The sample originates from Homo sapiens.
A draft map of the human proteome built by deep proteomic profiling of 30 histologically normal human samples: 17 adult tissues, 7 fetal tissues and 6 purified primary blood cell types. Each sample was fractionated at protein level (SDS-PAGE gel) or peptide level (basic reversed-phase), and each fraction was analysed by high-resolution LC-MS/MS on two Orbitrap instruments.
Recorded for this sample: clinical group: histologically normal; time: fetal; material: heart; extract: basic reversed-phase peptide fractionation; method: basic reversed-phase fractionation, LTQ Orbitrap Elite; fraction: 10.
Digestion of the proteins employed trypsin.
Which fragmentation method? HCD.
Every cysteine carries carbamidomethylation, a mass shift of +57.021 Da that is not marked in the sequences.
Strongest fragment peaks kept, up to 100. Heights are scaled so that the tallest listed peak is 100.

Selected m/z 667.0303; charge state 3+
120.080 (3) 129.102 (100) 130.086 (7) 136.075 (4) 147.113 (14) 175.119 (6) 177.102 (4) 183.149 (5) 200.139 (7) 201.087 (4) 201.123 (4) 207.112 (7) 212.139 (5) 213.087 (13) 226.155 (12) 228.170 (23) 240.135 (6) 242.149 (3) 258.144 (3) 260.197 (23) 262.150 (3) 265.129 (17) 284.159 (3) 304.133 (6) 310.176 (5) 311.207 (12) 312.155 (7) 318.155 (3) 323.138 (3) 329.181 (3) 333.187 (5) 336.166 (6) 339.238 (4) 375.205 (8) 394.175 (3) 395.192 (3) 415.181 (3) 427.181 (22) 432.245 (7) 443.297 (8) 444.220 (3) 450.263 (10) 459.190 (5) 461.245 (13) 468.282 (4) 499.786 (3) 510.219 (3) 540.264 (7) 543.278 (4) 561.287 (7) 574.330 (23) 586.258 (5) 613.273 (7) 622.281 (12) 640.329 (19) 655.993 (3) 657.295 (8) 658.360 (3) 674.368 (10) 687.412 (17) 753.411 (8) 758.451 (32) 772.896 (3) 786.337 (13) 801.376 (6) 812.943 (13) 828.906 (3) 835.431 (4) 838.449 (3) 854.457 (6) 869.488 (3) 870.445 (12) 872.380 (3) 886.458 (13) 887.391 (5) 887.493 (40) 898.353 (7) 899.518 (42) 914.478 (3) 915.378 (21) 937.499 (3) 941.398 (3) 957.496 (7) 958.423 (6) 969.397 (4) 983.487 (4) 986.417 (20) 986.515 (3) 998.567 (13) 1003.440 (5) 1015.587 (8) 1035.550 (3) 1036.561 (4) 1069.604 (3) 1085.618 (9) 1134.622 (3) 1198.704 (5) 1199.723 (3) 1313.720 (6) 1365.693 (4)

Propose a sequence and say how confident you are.
VKM(ox)PDVDISVPKIEGDLK (prob. 0.99)

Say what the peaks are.
y1-H2O 129.102, y1-NH3 130.086, y1 147.113, b2 228.170, y2 260.197, int SVP 284.159, b3-CH4SO 311.207, int PDV 312.155, int PKI 339.238, b3 375.205, int IEGD 415.181, int PDVD 427.181, y4 432.245, y8²⁺ 450.263, int M(ox)PDV 459.190, int PKIE 468.282, int PDVDI 540.264, y5-H2O 543.278, y5 561.287, int PKIEGD 640.329, y6 674.368, b7 801.376, y16-CH4SO²⁺ 854.457, b16²⁺ 870.445, y16²⁺ 886.458, y8 899.518, b9-CH4SO 937.499, b9-H2O 983.487, b10-CH4SO 1036.561, y10 1085.618, y11 1198.704, y12 1313.720

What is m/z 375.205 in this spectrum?
The m/z 375.205 peak is b3, meaning the first 3 residues (VKM), charge 1+.

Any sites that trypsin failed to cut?
It contains 2, located after K2 and K12.

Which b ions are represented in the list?
b2, b3, b7 and b16.

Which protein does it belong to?
Neuroblast differentiation-associated protein AHNAK (AHNAK, Q09666), residues 5143 to 5160.